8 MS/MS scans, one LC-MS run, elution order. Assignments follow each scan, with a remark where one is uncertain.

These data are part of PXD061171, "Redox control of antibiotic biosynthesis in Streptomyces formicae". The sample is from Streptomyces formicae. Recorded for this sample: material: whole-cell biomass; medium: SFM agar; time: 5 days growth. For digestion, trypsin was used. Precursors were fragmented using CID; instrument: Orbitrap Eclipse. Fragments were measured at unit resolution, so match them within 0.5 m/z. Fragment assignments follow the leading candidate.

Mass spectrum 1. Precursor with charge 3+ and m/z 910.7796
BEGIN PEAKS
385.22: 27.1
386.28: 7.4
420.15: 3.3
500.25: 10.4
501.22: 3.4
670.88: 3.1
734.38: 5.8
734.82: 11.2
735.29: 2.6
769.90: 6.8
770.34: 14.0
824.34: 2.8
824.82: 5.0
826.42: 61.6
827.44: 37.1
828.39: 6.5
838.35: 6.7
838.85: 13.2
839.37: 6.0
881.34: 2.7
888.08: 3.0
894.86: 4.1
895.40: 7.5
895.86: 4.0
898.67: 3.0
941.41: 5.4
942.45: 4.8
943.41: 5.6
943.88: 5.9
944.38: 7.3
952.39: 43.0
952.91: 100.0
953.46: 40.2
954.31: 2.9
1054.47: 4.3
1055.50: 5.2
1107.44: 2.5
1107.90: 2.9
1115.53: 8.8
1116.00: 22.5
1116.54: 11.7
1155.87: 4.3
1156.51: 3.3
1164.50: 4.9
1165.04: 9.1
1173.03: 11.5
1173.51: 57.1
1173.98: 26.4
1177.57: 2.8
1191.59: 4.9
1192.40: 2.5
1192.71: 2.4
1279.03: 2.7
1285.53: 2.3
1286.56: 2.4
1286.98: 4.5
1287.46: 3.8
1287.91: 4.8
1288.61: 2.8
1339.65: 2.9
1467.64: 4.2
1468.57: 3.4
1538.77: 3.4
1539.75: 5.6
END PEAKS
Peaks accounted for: 385.22 (y3), 386.28 (y3 isotope), 420.15 (b1), 500.25 (y4), 501.22 (y4 isotope), 670.88 (b8(2+)), 734.82 (b9(2+)), 770.34 (b10(2+)), 826.42 (y7), 827.44 (y7 isotope), 838.85 (b11(2+)), 895.40 (b12(2+)), 941.41 (y8), 952.91 (b13(2+)), 1054.47 (y9), 1116.00 (b16(2+)), 1173.51 (b17(2+)), 1177.57 (b7), 1191.59 (y10), 1192.40 (y10 isotope), 1539.75 (b10)
Best match: [TMTpro]-DRN[Deamidated]EQTQYQAHLDPNDDPLR - 0.45; or [TMTpro]-DRNEQTQYQAHLDPNDDPLR with an M+1 precursor - 0.25; or [TMTpro]-DRNEQ[Deamidated]TQYQAHLDPNDDPLR - 0.10; or [TMTpro]-DRNEQTQ[Deamidated]YQAHLDPNDDPLR - 0.10
The extra dalton could be deamidation or an isotope peak.
Protein match: non-specific serine/threonine protein kinase (KY5_3134c, A0A291Q948) | Organism: Streptomyces formicae | Neutral mass: 2729.317 Da

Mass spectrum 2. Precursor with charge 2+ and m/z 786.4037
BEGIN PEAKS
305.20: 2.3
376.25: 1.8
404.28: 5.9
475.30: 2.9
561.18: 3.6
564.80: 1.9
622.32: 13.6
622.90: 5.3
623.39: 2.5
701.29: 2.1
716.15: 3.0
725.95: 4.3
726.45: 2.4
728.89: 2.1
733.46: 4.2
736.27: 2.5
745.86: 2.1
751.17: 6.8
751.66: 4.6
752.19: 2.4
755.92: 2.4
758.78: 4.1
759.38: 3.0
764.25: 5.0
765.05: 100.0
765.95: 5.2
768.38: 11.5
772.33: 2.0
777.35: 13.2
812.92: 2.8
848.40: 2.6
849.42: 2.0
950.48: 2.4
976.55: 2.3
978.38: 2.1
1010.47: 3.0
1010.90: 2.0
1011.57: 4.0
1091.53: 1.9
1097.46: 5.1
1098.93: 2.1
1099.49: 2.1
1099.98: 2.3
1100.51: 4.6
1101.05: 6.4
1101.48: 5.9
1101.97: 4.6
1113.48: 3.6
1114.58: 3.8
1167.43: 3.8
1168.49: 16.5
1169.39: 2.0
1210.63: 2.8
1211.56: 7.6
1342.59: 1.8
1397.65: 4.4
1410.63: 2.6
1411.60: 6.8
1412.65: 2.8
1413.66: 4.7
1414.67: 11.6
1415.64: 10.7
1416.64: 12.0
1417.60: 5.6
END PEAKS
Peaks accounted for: 376.25 (a1), 404.28 (b1), 475.30 (b2), 561.18 (y5), 622.32 (b3), 848.40 (y8), 1010.47 (b7), 1167.43 (y11), 1210.63 (b9)
Best match: [TMTpro]-VAFTGTEAEGER with an M+1 precursor - 0.35
Neutral mass: 1570.793 Da (M+1 peak)

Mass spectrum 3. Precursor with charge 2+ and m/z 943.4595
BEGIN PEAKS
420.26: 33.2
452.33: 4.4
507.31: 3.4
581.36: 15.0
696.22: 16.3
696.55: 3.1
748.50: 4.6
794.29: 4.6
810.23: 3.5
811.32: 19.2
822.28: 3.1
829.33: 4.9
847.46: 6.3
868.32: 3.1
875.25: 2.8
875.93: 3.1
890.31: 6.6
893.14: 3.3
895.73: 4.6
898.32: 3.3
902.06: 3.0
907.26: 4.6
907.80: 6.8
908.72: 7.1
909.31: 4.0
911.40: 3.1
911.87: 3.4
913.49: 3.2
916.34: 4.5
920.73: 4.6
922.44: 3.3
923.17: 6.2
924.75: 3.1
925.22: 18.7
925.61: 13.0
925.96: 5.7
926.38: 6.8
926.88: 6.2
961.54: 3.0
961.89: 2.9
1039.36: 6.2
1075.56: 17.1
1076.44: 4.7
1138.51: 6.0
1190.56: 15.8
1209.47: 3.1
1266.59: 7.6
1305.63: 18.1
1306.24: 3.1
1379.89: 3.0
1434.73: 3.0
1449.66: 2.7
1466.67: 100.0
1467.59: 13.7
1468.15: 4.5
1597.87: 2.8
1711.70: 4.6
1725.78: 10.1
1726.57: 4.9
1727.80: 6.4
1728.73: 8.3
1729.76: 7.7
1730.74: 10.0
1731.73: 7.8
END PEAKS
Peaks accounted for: 420.26 (b1), 452.33 (y3), 507.31 (b2), 581.36 (y4), 696.22 (y5), 748.50 (b5), 794.29 (y6-17), 811.32 (y6), 847.46 (b6), 909.31 (y7-17), 1039.36 (y8), 1075.56 (b8), 1076.44 (b8 isotope), 1138.51 (y9), 1190.56 (b9), 1209.47 (y10), 1266.59 (y11), 1305.63 (b10), 1434.73 (b11), 1449.66 (y13-17), 1466.67 (y13), 1467.59 (y13 isotope), 1597.87 (b12), 1711.70 (b13)
Best match: [TMTpro]-N[Deamidated]SIGAVLDDDEYNR - 0.99
Mods: a TMTpro tag on the N-terminus and deamidation on N1 | Molecular formula: C73[13C]7H125N19[15N]2O31 | Calculated mass: 1884.9026 Da | Precursor error: +1.0 ppm | Explained intensity: 59% | Protein match: Preprotein translocase subunit YajC (KY5_1301c, A0A291Q3N5) | Organism: Streptomyces formicae | Neutral mass: 1884.904 Da

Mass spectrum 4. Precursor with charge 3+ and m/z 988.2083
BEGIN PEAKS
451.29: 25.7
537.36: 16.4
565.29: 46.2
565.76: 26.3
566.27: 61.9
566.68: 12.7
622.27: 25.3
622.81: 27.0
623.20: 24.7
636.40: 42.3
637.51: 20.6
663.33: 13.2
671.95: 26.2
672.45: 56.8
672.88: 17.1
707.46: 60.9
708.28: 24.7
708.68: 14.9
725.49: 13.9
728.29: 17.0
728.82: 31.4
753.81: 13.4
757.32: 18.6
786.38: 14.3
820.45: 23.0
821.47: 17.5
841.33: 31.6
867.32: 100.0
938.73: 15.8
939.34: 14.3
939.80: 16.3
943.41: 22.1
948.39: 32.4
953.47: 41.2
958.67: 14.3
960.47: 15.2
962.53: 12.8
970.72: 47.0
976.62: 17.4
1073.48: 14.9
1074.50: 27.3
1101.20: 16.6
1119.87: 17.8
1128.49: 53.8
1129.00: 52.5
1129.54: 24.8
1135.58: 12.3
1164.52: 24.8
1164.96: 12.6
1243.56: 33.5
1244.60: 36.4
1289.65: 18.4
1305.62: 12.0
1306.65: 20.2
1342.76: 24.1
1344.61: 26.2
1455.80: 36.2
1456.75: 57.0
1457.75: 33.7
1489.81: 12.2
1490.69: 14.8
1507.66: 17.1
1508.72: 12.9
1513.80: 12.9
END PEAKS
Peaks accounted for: 451.29 (y1), 565.29 (y2), 636.40 (y3), 637.51 (y3 isotope), 663.33 (b4), 707.46 (y4), 708.28 (y4 isotope), 728.82 (b12(2+)), 820.45 (y5), 943.41 (b18(2+) or b7-17), 948.39 (y6), 960.47 (b7), 1073.48 (b8), 1128.49 (b21(2+)), 1243.56 (b10 or y23(2+)), 1289.65 (y10-17), 1306.65 (y10), 1342.76 (b11), 1455.80 (b12), 1490.69 (y13-17), 1507.66 (y13), 1508.72 (y13 isotope)
Best match: [TMTpro]-TAADPEALGIVIGGSGN[Deamidated]GEQIAANK[TMTpro] - 0.75; or [TMTpro]-TAADPEALGIVIGGSGNGEQIAANK[TMTpro] with an M+1 precursor - 0.15
The extra dalton could be deamidation or an isotope peak.
Protein match: Ribose-5-phosphate isomerase B (KY5_2756c, A0A291Q8M2) | Organism: Streptomyces formicae | Neutral mass: 2961.603 Da

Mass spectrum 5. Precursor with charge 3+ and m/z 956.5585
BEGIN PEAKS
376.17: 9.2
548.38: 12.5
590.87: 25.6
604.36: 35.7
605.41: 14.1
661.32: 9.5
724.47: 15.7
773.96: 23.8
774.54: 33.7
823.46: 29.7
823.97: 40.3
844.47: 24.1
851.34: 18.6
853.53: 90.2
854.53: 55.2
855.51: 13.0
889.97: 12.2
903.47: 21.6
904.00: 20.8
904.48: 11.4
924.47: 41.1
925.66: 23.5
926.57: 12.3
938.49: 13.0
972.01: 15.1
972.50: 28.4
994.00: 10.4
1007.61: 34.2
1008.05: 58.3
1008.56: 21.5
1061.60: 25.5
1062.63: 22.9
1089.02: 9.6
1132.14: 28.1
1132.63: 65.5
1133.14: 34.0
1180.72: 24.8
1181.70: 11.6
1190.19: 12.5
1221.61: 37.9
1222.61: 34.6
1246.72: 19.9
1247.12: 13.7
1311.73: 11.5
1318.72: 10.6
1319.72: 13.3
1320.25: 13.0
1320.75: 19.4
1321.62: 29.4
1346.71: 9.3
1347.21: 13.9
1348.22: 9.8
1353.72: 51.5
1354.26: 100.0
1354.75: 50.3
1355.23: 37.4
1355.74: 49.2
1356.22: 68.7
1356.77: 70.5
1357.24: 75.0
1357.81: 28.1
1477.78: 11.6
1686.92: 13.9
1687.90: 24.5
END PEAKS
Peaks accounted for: 376.17 (b1), 590.87 (b6(2+)), 604.36 (b3), 605.41 (b3 isotope), 661.32 (y13(2+)), 724.47 (b9(2+)), 773.96 (b10(2+)), 823.97 (b11(2+)), 844.47 (y17(2+)), 853.53 (y9), 854.53 (y9 isotope), 903.47 (b12(2+)), 924.47 (y10), 925.66 (y10 isotope), 972.50 (b13(2+)), 1008.05 (b14(2+)), 1061.60 (y11), 1089.02 (y19(2+)), 1132.63 (y20(2+)), 1180.72 (b6), 1181.70 (b6 isotope), 1221.61 (y12), 1222.61 (y12 isotope), 1311.73 (b21(2+)), 1320.75 (y13), 1347.21 (b22(2+)), 1686.92 (y17)
Best match: [TMTpro]-ALDSGK[TMTpro]PLGVVC[Carbamidomethyl]HAPAALLAAAR with an M+1 precursor - 0.99
Mods: a TMTpro tag on the N-terminus, a TMTpro tag on K6 and carbamidomethylation on C12 | Molecular formula: C115[13C]14H218N32[15N]4O34S | Calculated mass: 2865.6508 Da | Explained intensity: 43% | Protein match: ThiJ/PfpI family protein (KY5_0470, A0A291Q1V6) | Organism: Streptomyces formicae | Neutral mass: 2866.654 Da (M+1 peak)

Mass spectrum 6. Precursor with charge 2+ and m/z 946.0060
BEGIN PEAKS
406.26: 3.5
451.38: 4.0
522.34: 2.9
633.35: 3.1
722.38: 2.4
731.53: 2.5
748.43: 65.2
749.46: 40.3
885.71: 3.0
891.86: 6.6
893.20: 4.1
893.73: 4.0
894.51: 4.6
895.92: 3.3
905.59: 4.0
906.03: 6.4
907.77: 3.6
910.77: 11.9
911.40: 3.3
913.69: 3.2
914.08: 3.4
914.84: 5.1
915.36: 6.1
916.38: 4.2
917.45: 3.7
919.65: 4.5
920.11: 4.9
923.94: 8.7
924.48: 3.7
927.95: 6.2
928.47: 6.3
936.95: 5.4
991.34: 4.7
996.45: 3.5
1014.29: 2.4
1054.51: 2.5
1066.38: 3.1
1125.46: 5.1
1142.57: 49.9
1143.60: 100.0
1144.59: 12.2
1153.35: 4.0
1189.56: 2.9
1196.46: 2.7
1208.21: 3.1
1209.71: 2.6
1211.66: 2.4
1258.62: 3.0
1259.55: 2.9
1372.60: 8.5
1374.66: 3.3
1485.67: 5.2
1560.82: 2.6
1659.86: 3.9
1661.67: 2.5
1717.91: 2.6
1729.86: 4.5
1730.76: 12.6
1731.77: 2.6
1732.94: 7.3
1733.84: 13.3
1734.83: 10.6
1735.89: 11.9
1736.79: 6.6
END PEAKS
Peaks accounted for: 406.26 (b1), 633.35 (b3), 731.53 (b4-17), 748.43 (b4), 749.46 (b4 isotope), 936.95 (p-18(2+)), 1125.46 (y10-18), 1143.60 (y10), 1144.59 (y10 isotope), 1258.62 (y11), 1372.60 (y12), 1374.66 (b10), 1485.67 (y13), 1560.82 (b11), 1659.86 (b12)
Best match: [TMTpro]-TLNDPETIAN[Deamidated]WVGR - 0.35
Neutral mass: 1889.997 Da

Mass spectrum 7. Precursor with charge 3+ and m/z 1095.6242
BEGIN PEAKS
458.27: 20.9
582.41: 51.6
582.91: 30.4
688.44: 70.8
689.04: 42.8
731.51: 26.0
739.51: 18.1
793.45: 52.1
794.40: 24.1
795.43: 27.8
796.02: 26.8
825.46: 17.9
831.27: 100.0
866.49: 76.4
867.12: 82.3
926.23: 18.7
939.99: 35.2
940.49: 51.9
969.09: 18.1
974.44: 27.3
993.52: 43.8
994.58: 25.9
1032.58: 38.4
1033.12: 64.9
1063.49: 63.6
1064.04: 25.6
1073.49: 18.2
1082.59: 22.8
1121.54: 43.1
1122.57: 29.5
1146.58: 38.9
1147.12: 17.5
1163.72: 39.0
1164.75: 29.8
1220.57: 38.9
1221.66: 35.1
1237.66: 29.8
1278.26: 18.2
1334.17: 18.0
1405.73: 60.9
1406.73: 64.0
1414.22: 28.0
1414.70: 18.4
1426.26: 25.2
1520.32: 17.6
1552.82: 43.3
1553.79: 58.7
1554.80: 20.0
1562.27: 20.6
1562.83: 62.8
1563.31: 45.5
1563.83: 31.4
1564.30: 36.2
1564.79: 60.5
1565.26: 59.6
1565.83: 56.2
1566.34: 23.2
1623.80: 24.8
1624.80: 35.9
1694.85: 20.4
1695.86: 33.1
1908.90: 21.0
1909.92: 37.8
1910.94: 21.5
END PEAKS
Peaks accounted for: 458.27 (y4), 582.41 (b5(2+)), 688.44 (b7(2+)), 731.51 (b4), 793.45 (y7), 794.40 (y7 isotope), 795.43 (b9(2+)), 831.27 (b10(2+)), 866.49 (b11(2+)), 940.49 (b12(2+)), 993.52 (y9), 994.58 (y9 isotope), 1032.58 (b14(2+)), 1082.59 (b15(2+)), 1121.54 (y10), 1122.57 (y10 isotope), 1146.58 (b16(2+)), 1163.72 (b5), 1164.75 (b5 isotope), 1220.57 (y11), 1221.66 (y11 isotope), 1237.66 (b18-17(2+) or b18-18(2+)), 1334.17 (y22(2+)), 1405.73 (y13), 1406.73 (y13 isotope), 1414.22 (b21(2+)), 1426.26 (y24(2+)), 1520.32 (b23(2+)), 1552.82 (y14), 1623.80 (y15), 1694.85 (y16), 1908.90 (y18)
Best match: [TMTpro]-EALLK[TMTpro]PDTLAAFGQVQSIGYDLVAR with an M+1 precursor - 0.80; or [TMTpro]-EALLK[TMTpro]PDTLAAFGQ[Deamidated]VQSIGYDLVAR - 0.10
The extra dalton could be deamidation or an isotope peak.
Protein match: Putative esterase (KY5_2483, A0A291Q6Z8) | Organism: Streptomyces formicae | Neutral mass: 3283.851 Da (M+1 peak)

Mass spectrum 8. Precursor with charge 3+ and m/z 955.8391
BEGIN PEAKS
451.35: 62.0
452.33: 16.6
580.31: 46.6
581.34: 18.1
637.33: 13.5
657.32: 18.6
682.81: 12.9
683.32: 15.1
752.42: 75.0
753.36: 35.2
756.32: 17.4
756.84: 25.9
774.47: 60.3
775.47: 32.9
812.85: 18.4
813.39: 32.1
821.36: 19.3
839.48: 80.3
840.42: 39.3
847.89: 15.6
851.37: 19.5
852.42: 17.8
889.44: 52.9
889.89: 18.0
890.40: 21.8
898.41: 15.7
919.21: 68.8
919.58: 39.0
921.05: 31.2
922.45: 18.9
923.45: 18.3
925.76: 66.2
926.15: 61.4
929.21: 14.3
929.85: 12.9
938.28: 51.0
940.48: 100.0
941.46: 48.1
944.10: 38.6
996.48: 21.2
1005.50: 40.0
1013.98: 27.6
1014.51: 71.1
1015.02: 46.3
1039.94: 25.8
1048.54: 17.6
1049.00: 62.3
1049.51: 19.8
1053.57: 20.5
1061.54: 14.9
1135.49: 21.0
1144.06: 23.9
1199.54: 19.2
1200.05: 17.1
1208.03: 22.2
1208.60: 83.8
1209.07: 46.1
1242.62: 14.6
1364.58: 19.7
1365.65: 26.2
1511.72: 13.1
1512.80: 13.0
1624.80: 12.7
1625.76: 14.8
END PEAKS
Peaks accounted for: 451.35 (y1), 452.33 (y1 isotope), 580.31 (y2), 581.34 (y2 isotope), 637.33 (y3), 682.81 (b9(2+)), 752.42 (y4), 753.36 (y4 isotope), 756.84 (b10(2+)), 774.47 (b4), 775.47 (b4 isotope), 813.39 (b11(2+)), 821.36 (y5-18), 839.48 (y5), 840.42 (y5 isotope), 889.44 (b5), 922.45 (y6-18), 940.48 (y6), 941.46 (y6 isotope), 1014.51 (b15(2+)), 1048.54 (b16-18(2+)), 1053.57 (y7), 1061.54 (b7), 1144.06 (b18(2+)), 1208.03 (b19(2+)), 1364.58 (b9), 1511.72 (b10), 1512.80 (b10 isotope), 1624.80 (b11), 1625.76 (b11 isotope)
Best match: [TMTpro]-INEIDGDW[Trp->Kynurenin]LFLSTLTSDGEK[TMTpro] - 0.85
Mods: a TMTpro tag on the N-terminus, oxidation to kynurenine on W8 and a TMTpro tag on K20 | Molecular formula: C115[13C]14H203N25[15N]4O43 | Calculated mass: 2864.4941 Da | Precursor error: +0.5 ppm | Explained intensity: 50% | Protein match: Iron(III) dicitrate transport system, periplasmic iron-binding protein FecB (KY5_3421, A0A291Q9R6) | Organism: Streptomyces formicae | Neutral mass: 2864.495 Da